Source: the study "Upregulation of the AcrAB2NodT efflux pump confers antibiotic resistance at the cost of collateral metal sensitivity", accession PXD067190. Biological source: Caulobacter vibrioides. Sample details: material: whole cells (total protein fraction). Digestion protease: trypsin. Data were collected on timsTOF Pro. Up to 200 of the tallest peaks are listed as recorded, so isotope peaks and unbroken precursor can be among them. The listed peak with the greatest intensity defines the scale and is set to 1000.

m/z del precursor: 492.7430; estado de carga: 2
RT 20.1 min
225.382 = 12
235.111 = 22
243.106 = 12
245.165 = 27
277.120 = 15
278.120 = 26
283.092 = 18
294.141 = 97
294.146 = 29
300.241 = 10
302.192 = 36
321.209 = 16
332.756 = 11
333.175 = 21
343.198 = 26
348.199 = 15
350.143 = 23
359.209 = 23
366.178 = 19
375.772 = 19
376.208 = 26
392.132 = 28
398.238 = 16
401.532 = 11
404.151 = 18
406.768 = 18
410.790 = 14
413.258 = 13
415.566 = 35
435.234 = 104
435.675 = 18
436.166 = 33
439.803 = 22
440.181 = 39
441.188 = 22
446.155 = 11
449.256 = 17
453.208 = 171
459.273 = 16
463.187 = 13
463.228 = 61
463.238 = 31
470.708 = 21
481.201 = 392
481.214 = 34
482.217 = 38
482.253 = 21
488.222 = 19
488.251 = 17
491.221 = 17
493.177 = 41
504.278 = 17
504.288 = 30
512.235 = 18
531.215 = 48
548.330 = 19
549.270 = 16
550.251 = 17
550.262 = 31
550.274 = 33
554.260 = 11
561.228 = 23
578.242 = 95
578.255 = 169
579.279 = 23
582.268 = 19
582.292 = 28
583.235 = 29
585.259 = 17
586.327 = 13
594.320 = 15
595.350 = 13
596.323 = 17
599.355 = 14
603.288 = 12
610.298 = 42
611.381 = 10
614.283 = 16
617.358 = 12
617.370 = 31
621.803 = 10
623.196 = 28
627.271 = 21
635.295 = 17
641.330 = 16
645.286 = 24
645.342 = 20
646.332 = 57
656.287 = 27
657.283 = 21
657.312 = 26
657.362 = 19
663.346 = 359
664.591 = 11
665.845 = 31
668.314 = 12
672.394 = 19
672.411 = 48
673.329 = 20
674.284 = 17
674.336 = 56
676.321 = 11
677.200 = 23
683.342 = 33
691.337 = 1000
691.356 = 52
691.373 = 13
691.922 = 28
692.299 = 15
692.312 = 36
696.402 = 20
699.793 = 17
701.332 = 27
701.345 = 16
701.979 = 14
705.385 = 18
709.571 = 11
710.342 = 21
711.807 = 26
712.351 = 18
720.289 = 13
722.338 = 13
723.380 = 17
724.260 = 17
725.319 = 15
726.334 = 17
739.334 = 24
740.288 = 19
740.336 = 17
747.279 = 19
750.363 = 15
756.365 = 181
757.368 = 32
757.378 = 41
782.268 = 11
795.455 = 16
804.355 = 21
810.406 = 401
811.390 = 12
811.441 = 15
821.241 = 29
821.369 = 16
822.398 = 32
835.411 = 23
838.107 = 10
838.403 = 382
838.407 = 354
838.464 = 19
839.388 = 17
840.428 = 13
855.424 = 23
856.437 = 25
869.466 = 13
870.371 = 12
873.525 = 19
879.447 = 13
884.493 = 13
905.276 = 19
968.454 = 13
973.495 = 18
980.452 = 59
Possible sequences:
1. DLDHPIFQ	near certain
Modifications: none
Calculated mass: 983.4712 Da
Intensity explained: 44%
Bonds covered: 7 of 7
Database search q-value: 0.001
Taxon: Caulobacter vibrioides
Specificity: one end was not made by the enzyme
Peak labels: 277.12 y2-NH3 | 294.15 y2 | 350.14 internal DHP | 366.18 internal LDH | 435.23 y7²⁺ | 453.21 a4 | 463.19 b4-H2O | 463.23 internal LDHP | 481.20 b4 | 504.28 y4 | 550.26 a5 | 578.26 b5 | 641.33 y5 | 663.35 a6 | 673.33 b6-H2O | 691.34 b6 | 739.33 y6-NH3 | 740.34 y6-NH3+i | 756.37 y6 | 757.37 y6+i | 838.41 b7 | 869.47 y7